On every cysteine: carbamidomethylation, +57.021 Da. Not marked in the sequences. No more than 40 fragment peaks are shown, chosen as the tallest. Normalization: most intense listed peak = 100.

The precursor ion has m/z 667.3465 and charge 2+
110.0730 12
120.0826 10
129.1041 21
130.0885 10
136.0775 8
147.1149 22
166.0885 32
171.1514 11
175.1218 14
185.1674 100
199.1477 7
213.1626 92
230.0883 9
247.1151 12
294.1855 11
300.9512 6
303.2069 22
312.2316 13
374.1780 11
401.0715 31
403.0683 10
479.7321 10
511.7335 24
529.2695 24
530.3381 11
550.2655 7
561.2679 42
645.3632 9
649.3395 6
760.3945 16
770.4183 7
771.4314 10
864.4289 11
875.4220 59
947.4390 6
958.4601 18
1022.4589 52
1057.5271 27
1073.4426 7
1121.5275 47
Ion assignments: 129.1041: y1-H2O, 130.0885: y1-NH3, 147.1149: y1, 171.1514: VV-CO internal, 185.1674: a2, 199.1477: VV internal, 213.1626: b2, 247.1151: VM(ox) internal, 303.2069: y3, 312.2316: b3, 479.7321: y9-CH4SO++, 511.7335: y9++, 529.2695: y10-CH4SO++, 530.3381: y5, 561.2679: y10++, 645.3632: y6, 760.3945: y7, 875.4220: y8, 958.4601: y9-CH4SO, 1022.4589: y9, 1057.5271: y10-CH4SO, 1121.5275: y10
Sequences that fit: {"IVVM(ox)DDDNIGVK": "99%"}
Modifications: oxidation on M4
Chemical formula: C56H96N14O21S
Matched intensity: 76%
Backbone bonds with an ion: 8 of 11
Protein: Glycosyltransferase (CKN69_00195, A0A7Z8G679)
Protein positions: 60-71
Protein's organism: Carnobacterium divergens
Neutral mass: 1332.678 Da

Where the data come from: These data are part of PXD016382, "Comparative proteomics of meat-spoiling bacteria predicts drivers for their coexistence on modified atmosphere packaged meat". The sample: material: bacterial cells; medium: meat simulation medium; time: exponential growth phase. Proteins were digested with trypsin. Data were collected with HCD fragmentation on Q Exactive HF-X.